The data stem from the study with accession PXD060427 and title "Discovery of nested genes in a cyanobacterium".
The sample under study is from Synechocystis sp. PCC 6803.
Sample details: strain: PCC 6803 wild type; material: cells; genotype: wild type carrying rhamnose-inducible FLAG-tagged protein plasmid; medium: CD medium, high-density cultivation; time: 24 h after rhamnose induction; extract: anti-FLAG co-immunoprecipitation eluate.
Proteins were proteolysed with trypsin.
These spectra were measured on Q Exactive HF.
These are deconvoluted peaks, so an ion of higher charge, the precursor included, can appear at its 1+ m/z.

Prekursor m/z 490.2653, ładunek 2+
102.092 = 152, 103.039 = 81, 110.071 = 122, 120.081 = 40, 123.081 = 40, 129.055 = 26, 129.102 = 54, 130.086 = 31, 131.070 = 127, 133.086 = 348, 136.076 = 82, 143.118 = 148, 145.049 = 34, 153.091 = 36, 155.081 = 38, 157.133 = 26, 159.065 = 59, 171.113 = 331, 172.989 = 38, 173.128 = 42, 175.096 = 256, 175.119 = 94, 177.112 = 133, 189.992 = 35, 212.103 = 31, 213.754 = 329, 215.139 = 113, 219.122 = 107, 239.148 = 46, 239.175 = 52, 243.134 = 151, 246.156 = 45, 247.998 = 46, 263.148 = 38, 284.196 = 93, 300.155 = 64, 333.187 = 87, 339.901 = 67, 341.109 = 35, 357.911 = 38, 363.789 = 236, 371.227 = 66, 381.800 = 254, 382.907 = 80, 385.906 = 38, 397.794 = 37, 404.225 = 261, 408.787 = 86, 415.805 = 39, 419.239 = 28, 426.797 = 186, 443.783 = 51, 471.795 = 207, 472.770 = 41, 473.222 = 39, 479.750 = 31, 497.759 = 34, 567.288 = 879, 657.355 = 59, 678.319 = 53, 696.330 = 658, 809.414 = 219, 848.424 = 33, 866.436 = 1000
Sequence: IGLEYASAR, probability 99%
PTMs: none | Precursor error: +2.7 ppm | Intensity explained: 52% | From protein: Carboxysome assembly protein CcmM (ccmM, P72758) | Protein's organism: Synechocystis sp. | Observed mass: 978.516 Da | Residues whose order the peaks leave open: none
Ions assigned:
mz,ion
866.436,y8
567.288,y5
696.330,y6
171.113,b2
404.225,y4
809.414,y7
243.134,LE internal
143.118,a2
215.139,LE-CO internal
175.119,y1
284.196,b3
333.187,y3
136.076,immonium Y
300.155,GLE internal
678.319,y6-H2O
246.156,y2
848.424,y8-H2O